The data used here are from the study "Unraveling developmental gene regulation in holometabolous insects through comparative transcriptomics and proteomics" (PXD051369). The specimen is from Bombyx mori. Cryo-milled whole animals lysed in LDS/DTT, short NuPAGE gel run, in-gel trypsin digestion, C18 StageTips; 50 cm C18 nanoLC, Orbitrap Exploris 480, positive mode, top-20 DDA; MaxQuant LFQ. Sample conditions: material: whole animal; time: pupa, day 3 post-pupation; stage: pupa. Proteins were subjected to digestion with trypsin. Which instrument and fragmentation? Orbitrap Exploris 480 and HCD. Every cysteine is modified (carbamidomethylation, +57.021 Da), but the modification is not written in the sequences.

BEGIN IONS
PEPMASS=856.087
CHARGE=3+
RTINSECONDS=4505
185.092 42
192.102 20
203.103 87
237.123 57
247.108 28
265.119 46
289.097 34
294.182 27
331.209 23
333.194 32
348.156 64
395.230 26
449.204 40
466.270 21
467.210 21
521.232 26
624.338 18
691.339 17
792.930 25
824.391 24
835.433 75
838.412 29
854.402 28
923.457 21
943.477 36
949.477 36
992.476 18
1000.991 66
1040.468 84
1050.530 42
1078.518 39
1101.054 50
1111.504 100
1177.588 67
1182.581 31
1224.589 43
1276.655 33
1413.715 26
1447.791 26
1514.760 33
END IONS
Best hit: TTYTVDGNTVTHVVENPNGTATFK (prob. 0.99)
Modifications: none; Precursor neutral mass: 2565.239 Da; Order not shown by the fragments: G7-V10, P17-N18, G19-T20, F23-K24
Matched peaks: 294.182: y2; 395.230: y3; 466.270: y4; 624.338: y6; 835.433: y8; 949.477: y9; 1078.518: y10; 1177.588: y11; 1276.655: y12; 1413.715: y13; 1514.760: y14; 943.477: y18²⁺; 1000.991: y19²⁺; 1050.530: y20²⁺; 1101.054: y21²⁺; 1182.581: y22²⁺; 203.103: b2; 467.210: b4; 992.476: y19-NH3²⁺; 1224.589: y23-NH3²⁺; 185.092: b2-H2O; 348.156: b3-H2O; 449.204: b4-H2O; 237.123: internal-TY-CO; 247.108: internal-TY-H2O; 265.119: internal-TY